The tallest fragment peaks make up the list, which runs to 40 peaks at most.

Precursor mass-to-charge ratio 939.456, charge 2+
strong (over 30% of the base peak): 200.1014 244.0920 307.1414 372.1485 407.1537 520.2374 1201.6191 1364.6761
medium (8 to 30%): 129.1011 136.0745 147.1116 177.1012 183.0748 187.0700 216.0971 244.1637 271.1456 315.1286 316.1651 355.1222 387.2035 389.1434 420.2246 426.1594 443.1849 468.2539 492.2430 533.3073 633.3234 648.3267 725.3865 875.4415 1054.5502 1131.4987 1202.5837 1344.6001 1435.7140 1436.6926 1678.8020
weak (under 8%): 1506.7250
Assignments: 147.1116 = y1 +K; 244.1637 = y2 +P; 468.2539 = y4 +HS; 725.3865 = y7 +GTV; 1054.5502 = y10 +DTL; 1201.6191 = y11 +F; 1364.6761 = y12 +Y; 1435.7140 = y13 +A; 1678.8020 = y15 +D(+57.02)A; 200.1014 = b2 +AQ; 372.1485 = b3 +D(+57.02); 443.1849 = b4 +A; 129.1011 = y1-H2O; 183.0748 = b2-NH3; 355.1222 = b3-NH3; 426.1594 = b4-NH3; 315.1286 = int(D(+57.02)AA); 136.0745 = Y immonium
Peptide matches:
1) AQD(+57.02)AAYFDTLGTVHSPK (medium, 75%)
Precursor neutral mass: 1876.897 Da

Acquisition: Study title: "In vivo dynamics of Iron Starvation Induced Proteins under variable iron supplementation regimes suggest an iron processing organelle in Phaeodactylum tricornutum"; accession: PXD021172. The material is from Phaeodactylum tricornutum. The sample: material: cells. The peptides result from digestion with trypsin. Run on Q Exactive Plus.